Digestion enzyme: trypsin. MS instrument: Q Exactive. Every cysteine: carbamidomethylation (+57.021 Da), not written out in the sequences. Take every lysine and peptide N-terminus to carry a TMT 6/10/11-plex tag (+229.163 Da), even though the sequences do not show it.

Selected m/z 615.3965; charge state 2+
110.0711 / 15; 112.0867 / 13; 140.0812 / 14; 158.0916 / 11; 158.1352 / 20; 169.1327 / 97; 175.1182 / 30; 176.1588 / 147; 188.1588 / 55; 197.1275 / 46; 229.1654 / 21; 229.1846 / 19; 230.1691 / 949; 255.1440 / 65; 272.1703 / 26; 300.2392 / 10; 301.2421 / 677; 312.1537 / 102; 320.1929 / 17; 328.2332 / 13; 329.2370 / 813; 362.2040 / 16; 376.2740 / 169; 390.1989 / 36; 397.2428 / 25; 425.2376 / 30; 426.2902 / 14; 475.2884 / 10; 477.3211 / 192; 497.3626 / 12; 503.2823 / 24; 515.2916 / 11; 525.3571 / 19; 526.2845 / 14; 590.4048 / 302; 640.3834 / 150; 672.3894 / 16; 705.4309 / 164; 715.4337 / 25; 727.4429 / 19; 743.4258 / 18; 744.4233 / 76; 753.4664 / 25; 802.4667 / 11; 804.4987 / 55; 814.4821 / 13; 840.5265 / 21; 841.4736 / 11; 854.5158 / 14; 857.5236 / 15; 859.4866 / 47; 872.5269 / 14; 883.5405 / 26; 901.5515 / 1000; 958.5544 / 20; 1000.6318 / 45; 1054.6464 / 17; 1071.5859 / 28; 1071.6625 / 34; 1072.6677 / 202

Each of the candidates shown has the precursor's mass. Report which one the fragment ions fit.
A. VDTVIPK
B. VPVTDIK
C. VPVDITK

C. Matched ions (b and y): 4 for A, 8 for B and 12 for C.

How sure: very strong
Matched peaks: 376.2740 is y1 +K; 477.3211 is y2 +T; 590.4048 is y3 +I; 705.4309 is y4 +D; 804.4987 is y5 +V; 901.5515 is y6 +P; 329.2370 is b1 +V; 426.2902 is b2 +P; 525.3571 is b3 +V; 640.3834 is b4 +D; 753.4664 is b5 +I; 854.5158 is b6 +T; 883.5405 is y6-H2O; 301.2421 is a1; 497.3626 is a3; 169.1327 is internal PV-CO; 197.1275 is internal PV; 312.1537 is internal PVD; 425.2376 is internal PVDI; 526.2845 is internal PVDIT; 230.1691 is intact tag